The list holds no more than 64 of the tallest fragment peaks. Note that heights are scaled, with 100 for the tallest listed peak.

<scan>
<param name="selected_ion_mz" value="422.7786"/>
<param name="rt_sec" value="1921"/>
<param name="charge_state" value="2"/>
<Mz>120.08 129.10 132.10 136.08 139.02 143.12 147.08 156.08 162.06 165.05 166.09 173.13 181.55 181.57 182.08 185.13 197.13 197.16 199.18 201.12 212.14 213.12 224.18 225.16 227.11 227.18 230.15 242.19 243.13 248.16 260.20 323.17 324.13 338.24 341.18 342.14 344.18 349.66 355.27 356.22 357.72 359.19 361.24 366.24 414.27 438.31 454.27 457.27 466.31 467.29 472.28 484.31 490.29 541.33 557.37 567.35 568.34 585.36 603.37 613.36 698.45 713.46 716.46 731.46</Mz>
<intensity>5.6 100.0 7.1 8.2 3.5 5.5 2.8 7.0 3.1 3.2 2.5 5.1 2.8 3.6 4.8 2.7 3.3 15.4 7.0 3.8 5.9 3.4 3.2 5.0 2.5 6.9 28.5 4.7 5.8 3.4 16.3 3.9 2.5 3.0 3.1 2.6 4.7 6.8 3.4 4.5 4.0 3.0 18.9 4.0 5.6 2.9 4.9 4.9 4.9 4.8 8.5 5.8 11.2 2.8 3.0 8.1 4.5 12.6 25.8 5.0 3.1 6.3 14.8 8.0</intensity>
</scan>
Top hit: KLLETKL, confident
Modified residues: none
Molecular formula: C39H73N9O11
Theoretical neutral mass: 843.5430 Da
Matched intensity: 39%
Cleavages seen: 6 of 6
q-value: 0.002
Measured neutral mass: 843.543 Da
Stretches of unproven order: none
Ions assigned:
y1: 132.10
b2-H2O: 224.18
b2-NH3: 225.16
b2: 242.19
y2: 260.20
b3-NH3: 338.24
ETK-H2O internal: 341.18
LET internal: 344.18
b3: 355.27
LLE internal: 356.22
ETK internal: 359.19
y3: 361.24
prec-NH3 2+: 414.27
LLET internal: 457.27
b4-NH3: 467.29
y4-H2O: 472.28
b4: 484.31
y4: 490.29
a5: 557.37
b5-H2O: 567.35
b5: 585.36
y5: 603.37
y6-H2O: 698.45
b6: 713.46
y6: 716.46

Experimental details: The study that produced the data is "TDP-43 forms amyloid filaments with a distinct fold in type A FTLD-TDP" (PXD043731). The sample was taken from Homo sapiens. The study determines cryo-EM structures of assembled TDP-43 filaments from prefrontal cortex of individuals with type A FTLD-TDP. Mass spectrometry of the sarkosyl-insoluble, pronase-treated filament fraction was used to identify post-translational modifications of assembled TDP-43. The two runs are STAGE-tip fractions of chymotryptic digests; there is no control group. Proteins were subjected to digestion with chymotrypsin. MS/MS on Orbitrap Eclipse, fragmentation by HCD.